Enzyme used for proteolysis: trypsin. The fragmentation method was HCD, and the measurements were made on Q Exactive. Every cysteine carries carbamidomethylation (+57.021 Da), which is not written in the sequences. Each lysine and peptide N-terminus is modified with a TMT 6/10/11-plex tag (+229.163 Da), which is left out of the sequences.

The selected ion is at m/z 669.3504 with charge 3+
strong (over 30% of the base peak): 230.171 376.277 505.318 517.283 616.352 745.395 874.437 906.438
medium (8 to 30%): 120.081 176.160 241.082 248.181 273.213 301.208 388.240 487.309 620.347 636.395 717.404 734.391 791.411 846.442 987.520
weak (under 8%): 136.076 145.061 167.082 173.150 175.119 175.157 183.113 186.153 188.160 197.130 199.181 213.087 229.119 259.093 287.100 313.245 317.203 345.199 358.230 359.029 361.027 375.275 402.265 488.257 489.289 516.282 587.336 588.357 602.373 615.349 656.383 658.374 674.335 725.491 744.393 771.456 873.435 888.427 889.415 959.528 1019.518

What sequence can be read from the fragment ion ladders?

Converting the precursor at m/z 669.3504 (3+) to neutral mass gives 2005.029 Da.

Reading from the C-terminal end, the y series starts at water plus a proton (19.018):
y1 376.277: +357.259 = K(+229.16)
y2 505.318: +129.041 = E
y3 620.347: +115.029 = D
y4 734.391: +114.044 = N
y5 791.411: +57.020 = G
y6 906.438: +115.027 = D
y7 1019.518: +113.080 = L/I
What remains between the final y ion and the whole peptide (MH+)? 986.52 = an open gap

The b ladder begins at 1.007 (a proton) and is read from the N-terminus:
b1 301.208: +300.201 = A with the terminal +229.16
b2 388.240: +87.032 = S
b3 517.283: +129.043 = E
b4 616.352: +99.069 = V
b5 745.395: +129.043 = E
b6 874.437: +129.042 = E
b7 987.520: +113.083 = L/I

The assignment is ASEVEEILDGNDEK, and calculation gives its mass as 2005.026 Da. Caveat: nothing in these steps tells L from I.

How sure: 0.99
Matched peaks: 376.277 y1, 505.318 y2, 620.347 y3, 734.391 y4, 791.411 y5, 906.438 y6, 1019.518 y7, 301.208 b1, 388.240 b2, 517.283 b3, 616.352 b4, 745.395 b5, 874.437 b6, 987.520 b7, 487.309 y2-18, 888.427 y6-18, 889.415 y6-17, 273.213 a1, 489.289 a3, 588.357 a4, 717.404 a5, 846.442 a6, 959.528 a7, 229.119 internal EV, 241.082 internal EE-18, 259.093 internal EE, 287.100 internal DGN, 230.171 cleaved tag